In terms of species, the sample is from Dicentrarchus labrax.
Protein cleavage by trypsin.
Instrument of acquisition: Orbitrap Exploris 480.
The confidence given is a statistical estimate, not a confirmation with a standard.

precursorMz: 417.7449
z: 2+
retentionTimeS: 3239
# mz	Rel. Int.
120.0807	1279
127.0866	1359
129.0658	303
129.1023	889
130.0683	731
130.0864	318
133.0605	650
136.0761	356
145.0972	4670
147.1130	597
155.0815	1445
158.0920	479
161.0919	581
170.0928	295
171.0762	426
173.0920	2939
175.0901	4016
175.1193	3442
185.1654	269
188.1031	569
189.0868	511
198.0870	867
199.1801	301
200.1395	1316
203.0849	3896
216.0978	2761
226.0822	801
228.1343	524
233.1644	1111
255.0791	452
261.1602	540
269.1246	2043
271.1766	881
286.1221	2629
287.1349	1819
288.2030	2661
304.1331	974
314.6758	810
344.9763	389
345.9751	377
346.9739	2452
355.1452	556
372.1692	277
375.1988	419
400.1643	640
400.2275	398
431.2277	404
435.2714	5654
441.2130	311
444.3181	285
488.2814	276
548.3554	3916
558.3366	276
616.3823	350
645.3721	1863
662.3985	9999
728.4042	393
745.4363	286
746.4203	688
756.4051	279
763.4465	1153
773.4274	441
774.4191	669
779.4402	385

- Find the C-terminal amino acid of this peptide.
  Arginine (R)

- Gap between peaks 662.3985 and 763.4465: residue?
  The gap amounts to 101.0480; the matching residue is threonine (T) at residue mass 101.0477.

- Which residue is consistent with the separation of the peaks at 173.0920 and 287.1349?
  The residue mass of asparagine (N) is 114.0429, which matches the gap of 114.0429.

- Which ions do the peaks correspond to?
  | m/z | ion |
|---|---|
| 175.1193 | y(1) |
| 288.2030 | y(2) |
| 435.2714 | y(3) |
| 548.3554 | y(4) |
| 662.3985 | y(5) |
| 763.4465 | y(6) |
| 173.0920 | b(2) |
| 287.1349 | b(3) |
| 158.0920 | y(1)-NH3 |
| 271.1766 | y(2)-NH3 |
| 645.3721 | y(5)-NH3 |
| 745.4363 | y(6)-H2O |
| 746.4203 | y(6)-NH3 |
| 155.0815 | b(2)-H2O |
| 269.1246 | b(3)-H2O |
| 145.0972 | a(2) |
| 188.1031 | internal TN-CO |
| 198.0870 | internal TN-H2O |
| 200.1395 | internal NL-CO |
| 216.0978 | internal TN |
| 228.1343 | internal NL |
| 233.1644 | internal LF-CO |
| 261.1602 | internal LF |
| 120.0807 | immonium F |

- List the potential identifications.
  ATNLFIR
Estimated probability: 0.99

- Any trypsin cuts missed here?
  No missed sites.

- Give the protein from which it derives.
  Alpha-2-macroglobulin (LOC127362163, A0A8P4KEH9), residues 686 to 692 (shared; other genes: 10).

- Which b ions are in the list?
  b2 and b3.